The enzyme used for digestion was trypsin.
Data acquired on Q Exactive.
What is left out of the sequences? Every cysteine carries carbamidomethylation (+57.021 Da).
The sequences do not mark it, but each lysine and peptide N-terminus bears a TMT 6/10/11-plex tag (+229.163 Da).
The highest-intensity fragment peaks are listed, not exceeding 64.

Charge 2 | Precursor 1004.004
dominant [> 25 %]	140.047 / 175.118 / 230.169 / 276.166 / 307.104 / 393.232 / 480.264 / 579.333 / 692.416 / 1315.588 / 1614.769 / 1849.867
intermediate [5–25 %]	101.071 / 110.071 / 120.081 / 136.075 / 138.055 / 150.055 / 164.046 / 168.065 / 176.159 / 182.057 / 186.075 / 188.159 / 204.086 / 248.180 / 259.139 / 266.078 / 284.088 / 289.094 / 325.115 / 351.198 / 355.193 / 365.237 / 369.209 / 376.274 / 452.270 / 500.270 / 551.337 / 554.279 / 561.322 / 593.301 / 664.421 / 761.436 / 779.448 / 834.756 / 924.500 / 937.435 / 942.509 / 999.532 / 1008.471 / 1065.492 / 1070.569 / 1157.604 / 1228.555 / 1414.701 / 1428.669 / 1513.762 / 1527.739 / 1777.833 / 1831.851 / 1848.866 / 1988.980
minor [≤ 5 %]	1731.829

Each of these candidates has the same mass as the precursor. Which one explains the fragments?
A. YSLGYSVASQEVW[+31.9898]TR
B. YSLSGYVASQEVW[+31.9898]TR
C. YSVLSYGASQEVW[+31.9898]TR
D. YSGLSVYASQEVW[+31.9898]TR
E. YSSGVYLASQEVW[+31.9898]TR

YSVLSYGASQEVW[+31.9898]TR (C). The number of matched b and y ions is 16 for A, 16 for B, 23 for C, 15 for D and 15 for E.

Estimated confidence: 90%
Ions assigned: 101.071 = immonium Q | 136.075 = immonium Y | 175.118 = y1 | 230.169 = whole tag | 259.139 = y2-17 | 276.166 = y2 | 365.237 = a1 | 393.232 = b1 | 452.270 = a2 | 480.264 = b2 | 551.337 = a3 | 561.322 = b3-18 | 579.333 = b3 | 593.301 = y4 | 664.421 = a4 | 692.416 = b4 | 761.436 = b5-18 | 779.448 = b5 | 924.500 = b6-18 | 937.435 = y7 | 942.509 = b6 | 999.532 = b7 | 1008.471 = y8 | 1065.492 = y9 | 1070.569 = b8 | 1157.604 = b9 | 1228.555 = y10 | 1315.588 = y11 | 1414.701 = b11 | 1428.669 = y12 | 1513.762 = b12 | 1527.739 = y13 | 1614.769 = y14 | 1731.829 = b13